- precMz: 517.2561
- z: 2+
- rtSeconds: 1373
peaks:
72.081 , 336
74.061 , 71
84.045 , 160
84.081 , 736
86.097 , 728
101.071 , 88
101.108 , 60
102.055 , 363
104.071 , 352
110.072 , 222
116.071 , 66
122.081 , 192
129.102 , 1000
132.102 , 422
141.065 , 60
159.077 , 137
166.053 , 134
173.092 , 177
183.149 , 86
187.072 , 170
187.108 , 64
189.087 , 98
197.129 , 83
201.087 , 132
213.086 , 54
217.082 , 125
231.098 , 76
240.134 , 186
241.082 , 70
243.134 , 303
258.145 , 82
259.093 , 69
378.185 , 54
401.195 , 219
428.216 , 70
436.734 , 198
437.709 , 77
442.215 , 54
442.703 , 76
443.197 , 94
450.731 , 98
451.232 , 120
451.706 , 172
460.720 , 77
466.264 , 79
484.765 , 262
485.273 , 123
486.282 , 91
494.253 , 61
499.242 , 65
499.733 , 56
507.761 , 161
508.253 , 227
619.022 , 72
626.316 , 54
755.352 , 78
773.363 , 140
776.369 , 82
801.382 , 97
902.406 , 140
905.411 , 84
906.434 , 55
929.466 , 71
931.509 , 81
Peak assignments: 132.102: y1+, 776.369: y6+, 905.411: y7+, 258.145: b2+, 773.363: b6+, 902.406: b7+, 451.706: b7++, 243.134: y2-H2O+, 240.134: b2-H2O+, 626.316: b5-H2O+, 755.352: b6-H2O+, 378.185: b6-H2O++, 442.703: b7-H2O++, 443.197: b7-NH3++, 101.108: a1+, 508.253: precursor-H2O++, 84.045: imm(E-H2O), 84.081: imm(K-NH3), 86.097: imm(L/I), 102.055: imm(E)
ID: KEEKEEEL
Confidence in the match: 0.60
Competing matches: KEKEEEEL, probability 0.30

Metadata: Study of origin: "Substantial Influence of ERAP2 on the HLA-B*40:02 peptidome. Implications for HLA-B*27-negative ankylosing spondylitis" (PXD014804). The biological source of the sample is Homo sapiens. Experimental condition: strain: HMy2.C1R transfected with HLA-B*40:02; material: B lymphoblastoid cells; extract: HLA class I-bound peptides (W6/32 immunoaffinity, acid elution). Sample preparation did not include digestion with a protease. MS/MS on Q Exactive, fragmentation by HCD.